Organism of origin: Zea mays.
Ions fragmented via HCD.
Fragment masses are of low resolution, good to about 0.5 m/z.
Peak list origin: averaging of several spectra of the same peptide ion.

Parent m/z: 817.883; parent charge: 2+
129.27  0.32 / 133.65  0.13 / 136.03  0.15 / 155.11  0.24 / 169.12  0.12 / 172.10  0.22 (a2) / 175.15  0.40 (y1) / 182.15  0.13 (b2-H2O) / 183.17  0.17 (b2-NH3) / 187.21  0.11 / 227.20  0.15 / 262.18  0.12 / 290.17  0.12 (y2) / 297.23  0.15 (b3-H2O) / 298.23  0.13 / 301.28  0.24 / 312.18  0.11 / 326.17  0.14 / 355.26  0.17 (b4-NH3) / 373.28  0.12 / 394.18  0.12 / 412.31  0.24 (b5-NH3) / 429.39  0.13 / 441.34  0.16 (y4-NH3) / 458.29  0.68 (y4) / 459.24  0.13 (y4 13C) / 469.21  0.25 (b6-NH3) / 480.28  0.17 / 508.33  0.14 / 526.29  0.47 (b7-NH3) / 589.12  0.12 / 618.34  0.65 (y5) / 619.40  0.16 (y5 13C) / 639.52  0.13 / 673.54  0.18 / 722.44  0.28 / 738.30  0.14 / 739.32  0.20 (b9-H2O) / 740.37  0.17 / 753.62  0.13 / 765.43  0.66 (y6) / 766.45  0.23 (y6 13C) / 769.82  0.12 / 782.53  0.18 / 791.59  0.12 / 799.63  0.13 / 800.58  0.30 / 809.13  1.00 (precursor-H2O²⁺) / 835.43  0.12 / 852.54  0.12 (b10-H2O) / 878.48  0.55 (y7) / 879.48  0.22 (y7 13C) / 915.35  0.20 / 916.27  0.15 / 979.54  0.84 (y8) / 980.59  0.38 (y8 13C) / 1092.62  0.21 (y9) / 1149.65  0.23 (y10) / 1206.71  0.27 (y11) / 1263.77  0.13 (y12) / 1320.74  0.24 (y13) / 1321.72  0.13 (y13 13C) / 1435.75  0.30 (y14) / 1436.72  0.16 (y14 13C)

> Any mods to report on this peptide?
Yes. What should be reported: carbamidomethylation on C12.

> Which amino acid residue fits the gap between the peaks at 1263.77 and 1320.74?
They sit 56.97 apart, and that matches glycine (G) (residue mass 57.02).

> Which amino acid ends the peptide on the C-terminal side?
Arginine (R)

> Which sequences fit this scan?
QADGGGGLTLFC[Carbamidomethyl]PADR (confidence 99%)

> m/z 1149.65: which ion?
At m/z 1149.65 the ion is y10, which denotes the last 10 residues (GLTLFCPADR), charge 1+.